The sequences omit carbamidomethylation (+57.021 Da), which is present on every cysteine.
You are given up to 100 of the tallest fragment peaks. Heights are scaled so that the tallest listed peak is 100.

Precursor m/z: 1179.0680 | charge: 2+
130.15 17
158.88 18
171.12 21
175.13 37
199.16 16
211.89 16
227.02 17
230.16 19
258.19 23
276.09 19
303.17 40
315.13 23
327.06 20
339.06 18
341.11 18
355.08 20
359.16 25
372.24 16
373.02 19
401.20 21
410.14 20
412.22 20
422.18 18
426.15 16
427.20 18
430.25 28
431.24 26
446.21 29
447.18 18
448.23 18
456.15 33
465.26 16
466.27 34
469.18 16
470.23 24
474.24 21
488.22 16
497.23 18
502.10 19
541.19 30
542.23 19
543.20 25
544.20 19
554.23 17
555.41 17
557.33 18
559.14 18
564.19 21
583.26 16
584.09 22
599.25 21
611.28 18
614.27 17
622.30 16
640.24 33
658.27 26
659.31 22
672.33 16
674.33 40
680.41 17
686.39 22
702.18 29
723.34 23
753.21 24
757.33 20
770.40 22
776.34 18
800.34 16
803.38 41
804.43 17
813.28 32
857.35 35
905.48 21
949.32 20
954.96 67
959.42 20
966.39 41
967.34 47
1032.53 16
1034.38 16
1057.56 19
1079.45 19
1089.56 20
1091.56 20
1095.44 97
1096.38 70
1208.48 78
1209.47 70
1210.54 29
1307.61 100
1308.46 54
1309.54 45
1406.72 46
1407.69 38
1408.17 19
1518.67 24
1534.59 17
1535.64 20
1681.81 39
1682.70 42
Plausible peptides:
1) ETSTTGVFQVVIEYENEQAGR (0.99)
Mods: none
Formula: C101H157N27O38
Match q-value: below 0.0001
Protein's organism: Trichodesmium erythraeum
Neutral mass: 2356.121 Da
Order not fixed by the main ion series: E1-V7, F8-Q9, N16-E17, A19-G20
Assignments: y1 175.13, y3 303.17, b4-H2O 401.20, y4 431.24, y5-NH3 543.20, b6-H2O 559.14, b7-H2O 658.27, y6 674.33, y7 803.38, y7 13C 804.43, y8 966.39, b10-H2O 1032.53, y9 1095.44, y9 13C 1096.38, y10 1208.48, y10 13C 1209.47, y11 1307.61, y11 13C 1308.46, y12 1406.72, y12 13C 1407.69, y14 1681.81, y14 13C 1682.70

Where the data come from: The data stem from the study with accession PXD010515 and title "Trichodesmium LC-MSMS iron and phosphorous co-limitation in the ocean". Sample origin: Trichodesmium erythraeum IMS101. Experimental condition: strain: IMS101. Proteins were proteolysed with trypsin. Instrument used: Orbitrap Fusion. MS2 resolution: low (0.5 m/z tolerance).